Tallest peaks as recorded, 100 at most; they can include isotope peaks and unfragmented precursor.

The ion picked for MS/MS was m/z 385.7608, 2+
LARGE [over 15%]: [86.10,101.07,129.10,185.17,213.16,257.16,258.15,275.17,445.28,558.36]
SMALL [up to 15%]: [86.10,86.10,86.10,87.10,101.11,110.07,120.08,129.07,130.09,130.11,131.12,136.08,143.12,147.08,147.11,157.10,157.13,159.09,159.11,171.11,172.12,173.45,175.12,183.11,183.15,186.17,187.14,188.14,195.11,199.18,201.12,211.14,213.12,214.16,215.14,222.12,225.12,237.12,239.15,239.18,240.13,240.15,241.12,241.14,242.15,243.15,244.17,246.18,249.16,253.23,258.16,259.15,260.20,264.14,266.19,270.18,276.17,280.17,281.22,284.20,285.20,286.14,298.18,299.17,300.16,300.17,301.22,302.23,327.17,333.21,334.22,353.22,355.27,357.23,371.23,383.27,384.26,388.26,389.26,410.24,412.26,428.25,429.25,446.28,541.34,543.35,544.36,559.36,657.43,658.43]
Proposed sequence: LVLGLQK
Reliability: 99%
Molecular formula: C36H67N9O9
Calculated monoisotopic mass: 769.5062 Da
Precursor error: +1.1 ppm
From protein: Lon protease (lon, Q8RHK0)
Position in protein: 43-49
Measured neutral mass: 769.507 Da
Peak labels: [(86.10, "immonium L/I"), (185.17, "a2"), (258.15, "y2-NH3"), (257.16, "y2-H2O"), (129.10, "y1-H2O"), (445.28, "y4"), (558.36, "y5"), (101.07, "immonium Q"), (213.16, "b2"), (275.17, "y2"), (171.11, "internal LG"), (147.11, "y1"), (284.20, "internal LGL"), (242.15, "internal LQ"), (143.12, "internal LG-CO"), (270.18, "internal VLG"), (130.09, "y1-NH3"), (388.26, "y3"), (186.17, "a2 isotope"), (299.17, "internal GLQ"), (559.36, "y5 isotope"), (428.25, "y4-NH3"), (259.15, "y2-NH3 isotope"), (412.26, "internal LGLQ"), (657.43, "y6"), (446.28, "y4 isotope"), (355.27, "a4"), (541.34, "y5-NH3"), (258.16, "y2-H2O isotope"), (285.20, "internal LGL isotope"), (383.27, "b4"), (243.15, "internal LQ isotope"), (276.17, "y2 isotope"), (214.16, "b2 isotope"), (389.26, "y3 isotope"), (300.17, "internal GLQ isotope"), (130.11, "y1-H2O isotope"), (658.43, "y6 isotope"), (172.12, "internal LG isotope"), (429.25, "y4-NH3 isotope"), (101.11, "immonium K"), (371.23, "y3-NH3")]

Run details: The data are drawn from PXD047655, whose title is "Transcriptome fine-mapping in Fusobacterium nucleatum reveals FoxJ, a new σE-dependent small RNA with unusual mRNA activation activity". Organism: Fusobacterium nucleatum subsp. nucleatum ATCC 23726. Sample details: strain: ATCC 23726; material: cells; genome: NZ_CP028109.1. Proteolysis was carried out with trypsin. Instrument: Orbitrap Fusion (fragmentation by HCD).